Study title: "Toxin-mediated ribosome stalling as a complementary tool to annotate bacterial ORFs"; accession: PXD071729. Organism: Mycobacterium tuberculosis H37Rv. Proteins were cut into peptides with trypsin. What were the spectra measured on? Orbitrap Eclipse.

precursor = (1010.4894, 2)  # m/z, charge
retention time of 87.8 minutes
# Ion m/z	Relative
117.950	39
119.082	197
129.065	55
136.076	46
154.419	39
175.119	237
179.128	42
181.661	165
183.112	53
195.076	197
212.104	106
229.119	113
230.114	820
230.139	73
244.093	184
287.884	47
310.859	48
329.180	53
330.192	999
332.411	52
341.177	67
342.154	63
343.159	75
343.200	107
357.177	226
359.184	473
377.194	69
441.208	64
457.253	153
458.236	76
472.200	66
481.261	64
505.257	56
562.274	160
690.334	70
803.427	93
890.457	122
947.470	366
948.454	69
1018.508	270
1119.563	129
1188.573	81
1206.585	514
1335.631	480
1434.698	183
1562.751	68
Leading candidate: TQIDQVESTAGSLQGQW(ox)R (high, 90%)
Molecular formula: C84H134N26O32; Theoretical neutral mass: 2018.9657 Da; Matched intensity: 66%; Bonds covered: 16 of 17; Protein: ESAT-6-like protein EsxB (esxB, P9WNK5); Location: 27-44; Protein's organism: Mycobacterium tuberculosis; Neutral mass: 2018.964 Da
Peak assignments: internal AG at 129.065 | y1 at 175.119 | b2-H2O at 212.104 | internal ID at 229.119 | b2 at 230.114 | internal DQ at 244.093 | internal SLQ at 329.180 | internal DQV at 343.159 | b3 at 343.200 | internal QID at 357.177 | y2-H2O at 359.184 | y2 at 377.194 | y3 at 505.257 | y4 at 562.274 | y5 at 690.334 | y6 at 803.427 | y7 at 890.457 | y8 at 947.470 | y9 at 1018.508 | y10 at 1119.563 | y11-H2O at 1188.573 | y11 at 1206.585 | y12 at 1335.631 | y13 at 1434.698 | y14 at 1562.751